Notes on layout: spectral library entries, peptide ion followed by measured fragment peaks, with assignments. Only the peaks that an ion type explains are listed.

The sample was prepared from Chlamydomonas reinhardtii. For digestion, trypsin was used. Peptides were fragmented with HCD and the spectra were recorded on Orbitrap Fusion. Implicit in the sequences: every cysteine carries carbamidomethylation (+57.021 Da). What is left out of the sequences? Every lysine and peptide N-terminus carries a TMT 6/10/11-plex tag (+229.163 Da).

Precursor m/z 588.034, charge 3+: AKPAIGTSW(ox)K
230.17(797) tag ion
329.74(364) b2 2+
376.28(498) y1
413.78(453) b4 2+
470.32(387) b5 2+
498.83(167) b6 2+
549.36(325) b7 2+
560.34(573) y2-H2O
578.35(227) y2
582.03(999) p-H2O 3+
592.87(358) b8 2+
658.47(171) b2
665.38(276) y3
693.91(119) b9 2+
731.45(237) y9 2+
766.44(200) y4
823.45(598) y5
936.54(228) y6
1104.63(431) y8
1184.74(107) b8
Conf.: 90%

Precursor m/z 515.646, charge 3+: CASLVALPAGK
141.10(56) int PA-CO
169.10(50) int PA
211.14(11) int LP
230.17(89) tag ion
301.20(413) y4 2+
357.74(15) y5 2+
376.28(117) y1
390.20(25) b1
433.30(266) y2
461.24(19) b2
504.33(333) y3
530.26(45) b3-H2O
548.27(96) b3
601.39(999) y4
633.36(41) a4
643.34(29) b4-H2O
661.35(511) b4
714.47(19) y5
732.43(18) a5
760.42(422) b5
785.51(21) y6
803.47(22) a6
831.46(749) b6
916.55(24) a7
944.54(130) b7
Conf.: 99%

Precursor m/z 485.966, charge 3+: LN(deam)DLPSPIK
157.10(62) int PS-CO
167.08(36) int PS-H2O
183.15(84) int LP-CO
185.09(49) int PS
211.14(19) int LP
230.17(57) tag ion
293.71(203) y3 2+
315.26(12) a1
337.23(12) y4 2+
343.25(23) b1
376.28(405) y1
458.28(65) b2
479.96(10) p-H2O 3+
489.36(271) y2
573.31(999) b3
586.41(483) y3
658.40(57) a4
673.45(159) y4
686.39(632) b4
752.49(14) y5-H2O
770.50(35) y5
783.45(26) b5
842.48(37) a6
852.47(45) b6-H2O
870.48(78) b6
Conf.: 99%

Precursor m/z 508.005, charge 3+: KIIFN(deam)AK
230.17(180) tag ion
294.22(106) b1 2+
350.76(269) b2 2+
376.28(104) y1
407.30(425) b3 2+
447.31(896) y2
480.84(160) b4 2+
538.35(999) b5 2+
562.34(268) y3
573.87(51) b6 2+
587.43(42) b1
700.51(34) b2
709.41(320) y4
813.60(40) b3
822.49(91) y5
935.58(48) y6
960.67(28) b4
1075.69(56) b5
Conf.: 99%

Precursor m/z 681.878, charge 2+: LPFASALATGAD
134.04(44) y1
141.07(18) int AS-H2O
155.08(49) int AT-H2O
159.08(73) int AS
173.09(24) int AT
185.13(23) int AL
205.08(78) y2
212.10(52) int ASA-H2O
230.11(97) int ASA
230.17(63) tag ion
262.10(38) y3
301.15(21) int ATGA
315.26(31) a1
343.25(136) b1
345.14(21) y4-H2O
363.15(62) y4
416.18(23) y5-H2O
587.38(72) b3
658.42(134) b4
727.44(242) b5-H2O
745.45(213) b5
788.49(51) a6
798.47(94) b6-H2O
816.48(999) b6
901.57(44) a7
929.57(319) b7
1000.60(175) b8
1101.65(34) b9
Conf.: 99%